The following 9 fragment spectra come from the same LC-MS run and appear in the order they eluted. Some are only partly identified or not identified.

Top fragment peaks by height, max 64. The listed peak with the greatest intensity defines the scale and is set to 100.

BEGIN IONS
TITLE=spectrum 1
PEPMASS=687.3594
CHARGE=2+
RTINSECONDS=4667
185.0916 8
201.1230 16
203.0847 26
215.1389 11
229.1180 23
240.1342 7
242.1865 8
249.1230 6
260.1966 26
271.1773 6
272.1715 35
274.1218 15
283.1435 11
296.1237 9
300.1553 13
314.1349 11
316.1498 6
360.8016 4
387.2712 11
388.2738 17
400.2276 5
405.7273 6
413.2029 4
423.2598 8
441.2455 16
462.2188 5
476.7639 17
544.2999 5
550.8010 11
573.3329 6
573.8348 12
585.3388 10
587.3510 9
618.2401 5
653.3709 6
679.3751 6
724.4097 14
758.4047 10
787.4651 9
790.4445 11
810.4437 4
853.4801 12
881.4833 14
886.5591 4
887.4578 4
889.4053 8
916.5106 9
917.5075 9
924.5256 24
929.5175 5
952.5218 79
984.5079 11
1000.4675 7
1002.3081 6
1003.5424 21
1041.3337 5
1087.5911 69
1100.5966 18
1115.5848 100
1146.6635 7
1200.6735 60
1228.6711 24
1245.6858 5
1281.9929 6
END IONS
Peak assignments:
| m/z | ion |
|---|---|
| 260.1966 | y2+ |
| 587.3510 | y5+ |
| 787.4651 | y7+ |
| 916.5106 | y8+ |
| 1003.5424 | y9+ |
| 1100.5966 | y10+ |
| 550.8010 | y10++ |
| 203.0847 | b2+ |
| 274.1218 | b3+ |
| 242.1865 | y2-H2O+ |
| 917.5075 | y8+ isotope |
Best match: MAAPSEVTAQQLK
Assignment confidence: highly likely
Taxon: Chlorobaculum tepidum

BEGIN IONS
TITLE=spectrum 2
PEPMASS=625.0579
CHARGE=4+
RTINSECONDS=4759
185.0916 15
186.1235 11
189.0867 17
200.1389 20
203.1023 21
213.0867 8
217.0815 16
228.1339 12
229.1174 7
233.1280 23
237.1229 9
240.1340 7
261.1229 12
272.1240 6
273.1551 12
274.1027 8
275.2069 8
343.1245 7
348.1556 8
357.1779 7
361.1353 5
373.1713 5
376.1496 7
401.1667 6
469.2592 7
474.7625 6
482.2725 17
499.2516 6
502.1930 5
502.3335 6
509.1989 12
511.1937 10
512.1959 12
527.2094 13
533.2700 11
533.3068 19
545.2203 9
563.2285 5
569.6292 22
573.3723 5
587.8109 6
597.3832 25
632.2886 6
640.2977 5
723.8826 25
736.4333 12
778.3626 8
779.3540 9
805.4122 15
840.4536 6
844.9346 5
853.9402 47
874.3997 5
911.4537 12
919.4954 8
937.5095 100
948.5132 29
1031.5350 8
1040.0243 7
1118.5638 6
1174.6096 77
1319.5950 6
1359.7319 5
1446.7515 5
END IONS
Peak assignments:
| m/z | ion |
|---|---|
| 275.2069 | y2+ |
| 502.3335 | y4+ |
| 573.3723 | y5+ |
| 736.4333 | y6+ |
| 948.5132 | y8+ |
| 474.7625 | y8++ |
| 1174.6096 | y10+ |
| 587.8109 | y10++ |
| 1359.7319 | y12+ |
| 1446.7515 | y13+ |
| 723.8826 | y13++ |
| 805.4122 | y14++ |
| 853.9402 | y15++ |
| 569.6292 | y15+++ |
| 911.4537 | y16++ |
| 1040.0243 | y19++ |
| 203.1023 | b2+ |
| 563.2285 | b6+ |
| 844.9346 | y15-H2O++ |
| 185.0916 | b2-H2O+ |
| 272.1240 | b3-H2O+ |
| 401.1667 | b4-H2O+ |
| 545.2203 | b6-H2O+ |
| 186.1235 | internal GK |
| 189.0867 | internal TS |
| 200.1389 | internal NL-CO |
| 213.0867 | internal DP |
| 217.0815 | internal SE |
| 228.1339 | internal NL |
| 229.1174 | internal ID |
| 233.1280 | internal PY-CO |
| 261.1229 | internal PY |
| 273.1551 | internal SGK |
| 274.1027 | internal SEG |
| 348.1556 | internal PYS |
| 361.1353 | internal SEGS |
| 373.1713 | internal GSID |
| 376.1496 | internal DPY |
| 533.2700 | internal PYSGK |
Best match: TTSEGSIDPYSGKPEPDYANLKK
Assignment confidence: almost certain
Taxon: Chlorobaculum tepidum

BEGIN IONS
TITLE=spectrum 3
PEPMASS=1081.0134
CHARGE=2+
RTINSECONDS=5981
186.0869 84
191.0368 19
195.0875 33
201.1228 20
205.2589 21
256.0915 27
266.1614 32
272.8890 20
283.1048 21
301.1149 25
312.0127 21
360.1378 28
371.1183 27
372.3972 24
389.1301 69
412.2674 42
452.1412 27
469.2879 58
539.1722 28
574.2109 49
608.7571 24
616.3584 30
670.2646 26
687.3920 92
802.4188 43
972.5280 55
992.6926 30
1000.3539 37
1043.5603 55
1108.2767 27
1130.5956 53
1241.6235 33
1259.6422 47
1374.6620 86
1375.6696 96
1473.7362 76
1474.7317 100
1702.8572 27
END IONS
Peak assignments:
| m/z | ion |
|---|---|
| 412.2674 | y3+ |
| 469.2879 | y4+ |
| 616.3584 | y5+ |
| 687.3920 | y6+ |
| 802.4188 | y7+ |
| 972.5280 | y9+ |
| 1043.5603 | y10+ |
| 1130.5956 | y11+ |
| 1259.6422 | y12+ |
| 1374.6620 | y13+ |
| 1473.7362 | y14+ |
| 186.0869 | b2+ |
| 301.1149 | b3+ |
| 574.2109 | b6+ |
| 1241.6235 | y12-H2O+ |
| 283.1048 | b3-H2O+ |
| 670.2646 | b7-NH3+ |
| 195.0875 | internal GH |
| 266.1614 | internal HK |
| 389.1301 | internal DGTD |
| 1375.6696 | y13+ isotope |
| 1474.7317 | y14+ isotope |
Best match: NADGTDIVDESAGIDAFGHKK picked at isotope +1
Assignment confidence: almost certain
Taxon: Chlorobaculum tepidum

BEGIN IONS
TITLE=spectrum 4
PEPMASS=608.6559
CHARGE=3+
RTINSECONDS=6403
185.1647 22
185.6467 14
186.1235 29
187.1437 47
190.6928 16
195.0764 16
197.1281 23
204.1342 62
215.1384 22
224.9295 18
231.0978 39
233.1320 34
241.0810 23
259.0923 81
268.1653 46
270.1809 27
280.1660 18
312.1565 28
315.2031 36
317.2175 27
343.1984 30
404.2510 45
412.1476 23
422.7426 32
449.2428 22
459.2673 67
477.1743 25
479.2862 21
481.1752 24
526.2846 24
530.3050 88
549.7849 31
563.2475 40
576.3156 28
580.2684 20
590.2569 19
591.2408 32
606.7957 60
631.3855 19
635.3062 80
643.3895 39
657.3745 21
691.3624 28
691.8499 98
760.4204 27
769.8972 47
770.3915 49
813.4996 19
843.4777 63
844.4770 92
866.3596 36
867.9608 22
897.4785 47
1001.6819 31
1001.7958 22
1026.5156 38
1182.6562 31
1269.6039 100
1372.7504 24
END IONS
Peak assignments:
| m/z | ion |
|---|---|
| 204.1342 | y2+ |
| 317.2175 | y3+ |
| 404.2510 | y4+ |
| 760.4204 | y7+ |
| 897.4785 | y8+ |
| 449.2428 | y8++ |
| 1026.5156 | y9+ |
| 606.7957 | y11++ |
| 1269.6039 | y12+ |
| 635.3062 | y12++ |
| 691.8499 | y13++ |
| 769.8972 | y15++ |
| 343.1984 | b4+ |
| 186.1235 | y2-H2O+ |
| 867.9608 | y17-H2O++ |
| 268.1653 | b3-H2O+ |
| 315.2031 | a4+ |
| 270.1809 | internal IGV |
Best match: ATIGVIGN[+0.9840]AEHENISLGK
Assignment confidence: highly likely
Taxon: Chlorobaculum tepidum

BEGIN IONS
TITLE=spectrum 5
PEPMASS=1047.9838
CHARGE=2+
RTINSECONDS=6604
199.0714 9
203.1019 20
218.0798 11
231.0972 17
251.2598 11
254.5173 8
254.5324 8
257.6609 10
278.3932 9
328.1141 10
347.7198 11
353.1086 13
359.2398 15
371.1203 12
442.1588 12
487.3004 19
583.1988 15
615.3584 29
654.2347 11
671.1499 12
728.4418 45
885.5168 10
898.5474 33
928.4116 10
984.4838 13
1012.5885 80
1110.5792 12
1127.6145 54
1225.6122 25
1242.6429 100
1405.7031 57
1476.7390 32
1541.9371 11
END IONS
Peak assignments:
| m/z | ion |
|---|---|
| 359.2398 | y3+ |
| 487.3004 | y4+ |
| 615.3584 | y5+ |
| 728.4418 | y6+ |
| 898.5474 | y8+ |
| 1012.5885 | y9+ |
| 1127.6145 | y10+ |
| 1242.6429 | y11+ |
| 1405.7031 | y12+ |
| 1476.7390 | y13+ |
| 231.0972 | b2+ |
| 1110.5792 | y10-NH3+ |
| 1225.6122 | y11-NH3+ |
| 328.1141 | b3-H2O+ |
| 203.1019 | a2+ |
Best match: TEDGSEAYN[+0.9840]DNGILQQAIR
Assignment confidence: almost certain
Taxon: Chlorobaculum tepidum

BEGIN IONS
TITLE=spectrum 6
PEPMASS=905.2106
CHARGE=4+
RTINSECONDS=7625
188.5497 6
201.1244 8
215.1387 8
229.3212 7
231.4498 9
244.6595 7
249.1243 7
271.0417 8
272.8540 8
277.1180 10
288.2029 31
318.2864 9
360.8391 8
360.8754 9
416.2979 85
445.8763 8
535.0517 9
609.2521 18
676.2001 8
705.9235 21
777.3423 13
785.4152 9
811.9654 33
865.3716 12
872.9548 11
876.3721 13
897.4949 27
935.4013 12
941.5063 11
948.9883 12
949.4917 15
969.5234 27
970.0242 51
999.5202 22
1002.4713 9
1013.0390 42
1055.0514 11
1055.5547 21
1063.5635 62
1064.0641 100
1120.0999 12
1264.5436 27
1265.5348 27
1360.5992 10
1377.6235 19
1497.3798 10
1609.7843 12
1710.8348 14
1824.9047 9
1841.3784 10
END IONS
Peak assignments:
| m/z | ion |
|---|---|
| 416.2979 | y3+ |
| 705.9235 | y12++ |
| 811.9654 | y14++ |
| 897.4949 | y16++ |
| 969.5234 | y18++ |
| 1013.0390 | y19++ |
| 1063.5635 | y20++ |
| 1120.0999 | y21++ |
| 609.2521 | b5+ |
| 777.3423 | b7+ |
| 935.4013 | b9+ |
| 1264.5436 | b13+ |
| 1377.6235 | b14+ |
| 1055.0514 | y20-NH3++ |
| 1360.5992 | b14-NH3+ |
| 215.1387 | internal IT |
| 970.0242 | y18++ isotope |
| 1055.5547 | y20-NH3++ isotope |
| 1064.0641 | y20++ isotope |
Best match: KYSDDPASATNGGLITSGSGNPDLEVATLRPDLRK picked at isotope +2
Assignment confidence: more likely than not
Competing matches: KYSDDPASATN[+0.9840]GGLITSGSGNPDLEVATLRPDLRK picked at isotope +1 - less likely
Either deamidation, or the instrument picked a heavier isotope.
Taxon: Chlorobaculum tepidum

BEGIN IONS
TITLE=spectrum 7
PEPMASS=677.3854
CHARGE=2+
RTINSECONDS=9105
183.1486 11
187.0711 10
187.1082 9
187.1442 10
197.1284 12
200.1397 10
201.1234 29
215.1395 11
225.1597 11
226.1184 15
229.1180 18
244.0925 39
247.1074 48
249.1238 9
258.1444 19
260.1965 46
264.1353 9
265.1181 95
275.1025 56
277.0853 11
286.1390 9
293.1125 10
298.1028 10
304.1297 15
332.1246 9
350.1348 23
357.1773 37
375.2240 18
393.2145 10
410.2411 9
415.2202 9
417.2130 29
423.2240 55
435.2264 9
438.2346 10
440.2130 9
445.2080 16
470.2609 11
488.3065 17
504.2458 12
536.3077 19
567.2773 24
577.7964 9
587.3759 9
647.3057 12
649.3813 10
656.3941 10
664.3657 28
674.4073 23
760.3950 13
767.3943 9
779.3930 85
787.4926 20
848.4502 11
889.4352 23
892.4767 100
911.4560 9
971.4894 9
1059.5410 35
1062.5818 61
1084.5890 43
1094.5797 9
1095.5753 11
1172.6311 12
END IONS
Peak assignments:
| m/z | ion |
|---|---|
| 260.1965 | y2+ |
| 375.2240 | y3+ |
| 488.3065 | y4+ |
| 587.3759 | y5+ |
| 674.4073 | y6+ |
| 787.4926 | y7+ |
| 1084.5890 | y10+ |
| 438.2346 | b5+ |
| 567.2773 | b6+ |
| 767.3943 | b8+ |
| 1094.5797 | b11+ |
| 656.3941 | y6-H2O+ |
| 848.4502 | b9-H2O+ |
| 410.2411 | a5+ |
| 1095.5753 | b11+ isotope |
Best match: GLVGE[-18.0106]EISVLDLK
Assignment confidence: about even
Competing matches: GLVGEE[-18.0106]ISVLDLK - about even
These differ only in where the modification sits.
Taxon: Chlorobaculum tepidum

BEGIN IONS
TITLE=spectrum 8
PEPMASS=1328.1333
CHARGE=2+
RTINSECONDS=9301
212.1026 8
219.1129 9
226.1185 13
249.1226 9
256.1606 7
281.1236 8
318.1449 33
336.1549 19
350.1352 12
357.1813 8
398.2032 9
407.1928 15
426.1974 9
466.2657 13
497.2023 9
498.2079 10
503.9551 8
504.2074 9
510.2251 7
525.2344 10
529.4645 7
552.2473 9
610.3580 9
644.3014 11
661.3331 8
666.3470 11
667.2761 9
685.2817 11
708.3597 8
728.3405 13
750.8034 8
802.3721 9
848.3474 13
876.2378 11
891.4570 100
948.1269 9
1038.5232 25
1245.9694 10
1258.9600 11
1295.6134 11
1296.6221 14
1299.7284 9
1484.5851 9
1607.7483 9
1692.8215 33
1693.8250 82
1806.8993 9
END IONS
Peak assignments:
| m/z | ion |
|---|---|
| 466.2657 | y4+ |
| 666.3470 | y6+ |
| 891.4570 | y8+ |
| 1038.5232 | y9+ |
| 1692.8215 | y15+ |
| 336.1549 | b3+ |
| 407.1928 | b4+ |
| 685.2817 | b6+ |
| 848.3474 | b7+ |
| 318.1449 | b3-H2O+ |
| 552.2473 | b5-H2O+ |
| 667.2761 | b6-H2O+ |
| 212.1026 | internal PN |
| 219.1129 | internal FA |
| 226.1185 | internal PQ |
| 249.1226 | internal TF |
| 350.1352 | internal AYD |
| 398.2032 | internal PNSV |
| 426.1974 | internal PQAE |
| 497.2023 | internal FAYD |
| 644.3014 | internal PQAEAF |
| 1693.8250 | y15+ isotope |
Best match: STFAYDYLPNSVEQFPQAEAFTK picked at isotope +2
Assignment confidence: more likely than not
Competing matches: STFAYDYLPN[+0.9840]SVEQFPQAEAFTK picked at isotope +1 - less likely; STFAYDYLPNSVEQ[+0.9840]FPQAEAFTK picked at isotope +1 - less likely
Either deamidation, or the instrument picked a heavier isotope.
Taxon: Chlorobaculum tepidum

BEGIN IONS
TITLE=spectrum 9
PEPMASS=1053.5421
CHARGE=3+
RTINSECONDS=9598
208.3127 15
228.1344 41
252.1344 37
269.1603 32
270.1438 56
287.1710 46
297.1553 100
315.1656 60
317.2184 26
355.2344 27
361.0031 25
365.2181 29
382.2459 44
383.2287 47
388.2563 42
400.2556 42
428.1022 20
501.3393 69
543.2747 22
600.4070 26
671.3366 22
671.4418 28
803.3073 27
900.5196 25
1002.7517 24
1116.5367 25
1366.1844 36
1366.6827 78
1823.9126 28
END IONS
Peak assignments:
| m/z | ion |
|---|---|
| 317.2184 | y3+ |
| 388.2563 | y4+ |
| 501.3393 | y5+ |
| 600.4070 | y6+ |
| 671.4418 | y7+ |
| 900.5196 | y9+ |
| 1823.9126 | y18+ |
| 1366.1844 | y26++ |
| 228.1344 | b3+ |
| 315.1656 | b4+ |
| 543.2747 | y11-NH3++ |
| 297.1553 | b4-H2O+ |
| 287.1710 | a4+ |
| 252.1344 | internal PAT-H2O |
| 270.1438 | internal PAT |
| 355.2344 | internal AVLA |
| 383.2287 | internal LPAT |
| 1366.6827 | y26++ isotope |
Best match: LGGSLPATLYAQYAHNTALNSDNN[+0.9840]AVLAGLK
Assignment confidence: about even
Competing matches: LGGSLPATLYAQYAHNTALNSDN[+0.9840]NAVLAGLK - less likely
These differ only in where the modification sits.
Taxon: Chlorobaculum tepidum

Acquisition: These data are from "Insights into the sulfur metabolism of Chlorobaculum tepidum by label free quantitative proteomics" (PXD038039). This sample is of Chlorobaculum tepidum TLS origin. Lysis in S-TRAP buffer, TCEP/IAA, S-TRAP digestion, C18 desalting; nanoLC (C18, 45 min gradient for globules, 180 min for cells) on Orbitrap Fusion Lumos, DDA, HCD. Sample details: material: whole cell lysate; time: 20 hours post incubation. enzyme=trypsin. Frag. method: HCD.